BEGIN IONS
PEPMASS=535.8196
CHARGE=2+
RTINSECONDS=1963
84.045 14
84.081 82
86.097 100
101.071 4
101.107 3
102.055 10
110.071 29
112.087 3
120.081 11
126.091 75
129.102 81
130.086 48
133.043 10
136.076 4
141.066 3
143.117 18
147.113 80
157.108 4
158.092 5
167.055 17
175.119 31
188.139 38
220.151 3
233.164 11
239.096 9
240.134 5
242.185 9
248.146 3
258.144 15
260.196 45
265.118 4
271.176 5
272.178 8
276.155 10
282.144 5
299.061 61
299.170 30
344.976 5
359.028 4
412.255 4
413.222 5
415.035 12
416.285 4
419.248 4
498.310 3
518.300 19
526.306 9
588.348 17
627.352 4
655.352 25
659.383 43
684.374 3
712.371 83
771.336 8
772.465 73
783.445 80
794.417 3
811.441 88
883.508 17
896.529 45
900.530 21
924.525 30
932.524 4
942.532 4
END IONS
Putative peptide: RQQLEGVLK
Probability correct: 99%
Competing matches: none found
Modified residues: none; Chemical formula: C46H83N15O14; Calculated mass: 1069.6244 Da; Intensity explained: 57%
What each peak is:
immonium E-18	84.045
immonium K-17	84.081
immonium L/I	86.097
immonium Q	101.071
immonium K	101.107
immonium E	102.055
immonium R-17	112.087
y1-18	129.102
y1-17	130.086
y1	147.113
y2-18	242.185
y2	260.196
b3	413.222
y4	416.285
a4	498.310
b4	526.306
a5	627.352
b5	655.352
a6	684.374
b6	712.371
a7	783.445
b7-17	794.417
b7	811.441
a8	896.529
b8	924.525

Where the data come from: Biological source: Mytilus edulis. The sample: material: digestive gland mitochondria; extract: phosphoprotein enrichment; treatment: normoxic control. For digestion, trypsin was used. These spectra were measured on Q Exactive.